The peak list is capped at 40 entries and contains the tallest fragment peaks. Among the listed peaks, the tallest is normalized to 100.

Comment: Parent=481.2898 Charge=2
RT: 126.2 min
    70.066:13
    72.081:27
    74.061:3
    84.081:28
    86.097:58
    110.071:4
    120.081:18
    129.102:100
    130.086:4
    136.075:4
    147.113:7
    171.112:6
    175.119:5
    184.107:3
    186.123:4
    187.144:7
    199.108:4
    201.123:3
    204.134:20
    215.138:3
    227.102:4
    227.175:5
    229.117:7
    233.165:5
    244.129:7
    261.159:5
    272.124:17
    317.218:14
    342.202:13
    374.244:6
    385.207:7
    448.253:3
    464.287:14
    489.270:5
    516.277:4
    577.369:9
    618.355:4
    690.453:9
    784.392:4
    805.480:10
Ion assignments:
Imm-V	72.081
Imm-K-NH3	84.081
Imm-L/I	86.097
Imm-F	120.081
a1	129.102
y1-NH3	130.086
y1	147.113
internal-LG	171.112
y2-H2O	186.123
internal-DL-CO	201.123
y2	204.134
internal-LL	227.175
internal-DL	229.117
internal-LF-CO	233.165
a2	244.129
internal-LF	261.159
b2	272.124
y3	317.218
internal-DLL	342.202
internal-LLF	374.244
b3	385.207
y4	464.287
internal-DLLF	489.270
y5	577.369
y6	690.453
y7	805.480
Match: (+57.02)-VDLLFLGK
P(correct): 90%
Molecular formula: C46H76N10O12
Monoisotopic mass: 960.5644 Da
Bonds covered: 7 of 7
Neutral mass: 960.565 Da

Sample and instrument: Sample from Mus musculus. The proteins had been digested by trypsin. Instrument = Q Exactive Plus; fragmentation = HCD.